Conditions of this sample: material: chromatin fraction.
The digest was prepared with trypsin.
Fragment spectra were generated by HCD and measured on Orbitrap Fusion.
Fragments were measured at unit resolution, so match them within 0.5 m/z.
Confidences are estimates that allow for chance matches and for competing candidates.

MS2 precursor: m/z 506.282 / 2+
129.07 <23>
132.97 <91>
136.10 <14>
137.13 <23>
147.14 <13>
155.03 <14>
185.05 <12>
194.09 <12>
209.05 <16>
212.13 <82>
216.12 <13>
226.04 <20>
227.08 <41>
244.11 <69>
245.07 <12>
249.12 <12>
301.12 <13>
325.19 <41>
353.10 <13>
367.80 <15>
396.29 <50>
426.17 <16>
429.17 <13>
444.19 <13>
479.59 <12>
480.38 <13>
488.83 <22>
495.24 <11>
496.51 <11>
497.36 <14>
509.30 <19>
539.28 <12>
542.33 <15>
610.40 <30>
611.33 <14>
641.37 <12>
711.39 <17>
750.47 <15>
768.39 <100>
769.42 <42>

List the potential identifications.
DQGTTIAIGK(+8.01)
Certainty: almost certain, 99%
Next best: none found

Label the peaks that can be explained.
137.13: y1-18; 155.03: y1; 194.09: y2-18; 212.13: y2; 216.12: a2; 226.04: b2-18; 227.08: b2-17; 244.11: b2; 301.12: b3; 325.19: y3; 396.29: y4; 497.36: precursor-18^2; 509.30: y5; 610.40: y6; 611.33: y6 isotope; 711.39: y7; 750.47: y8-18; 768.39: y8; 769.42: y8 isotope